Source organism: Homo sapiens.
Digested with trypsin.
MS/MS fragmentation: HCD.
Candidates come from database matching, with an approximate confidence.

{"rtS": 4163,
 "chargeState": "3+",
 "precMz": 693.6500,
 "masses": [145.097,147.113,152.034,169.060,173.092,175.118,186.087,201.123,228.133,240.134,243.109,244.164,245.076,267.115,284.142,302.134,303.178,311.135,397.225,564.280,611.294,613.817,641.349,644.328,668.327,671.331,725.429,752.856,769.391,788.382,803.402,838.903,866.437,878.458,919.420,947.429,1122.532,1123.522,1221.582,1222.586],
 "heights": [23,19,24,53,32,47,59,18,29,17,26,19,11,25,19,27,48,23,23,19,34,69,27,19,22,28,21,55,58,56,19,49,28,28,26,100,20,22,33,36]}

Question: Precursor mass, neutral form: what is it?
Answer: A neutral mass of 2077.928 Da follows from (m/z − 1.00728) × 3.

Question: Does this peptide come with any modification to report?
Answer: Yes, list carbamidomethylation on C4.

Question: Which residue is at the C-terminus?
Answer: Arginine, R.

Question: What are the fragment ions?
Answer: {"TA-CO internal": 145.097, "b2-NH3": 169.060, "TA internal": 173.092, "y1": 175.118, "b2": 186.087, "b3": 243.109, "y9^2": 564.280, "y10^2": 613.817, "y4": 641.349, "y11^2": 671.331, "y12^2": 752.856, "y13^2": 788.382, "y14^2": 838.903, "y16^2": 947.429}

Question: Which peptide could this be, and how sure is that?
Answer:
1) GQGC[Carbamidomethyl]TAYDVAVNSDFYRR, probability 99%

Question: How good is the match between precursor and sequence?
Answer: With a calculated m/z of 693.6498, the error comes to +0.3 ppm.

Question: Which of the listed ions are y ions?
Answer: y1, y4, y9, y10, y11, y12, y13, y14 and y16.

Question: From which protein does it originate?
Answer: PIH1 domain-containing protein 1 (PIH1D1, Q9NWS0), residues 114 to 131.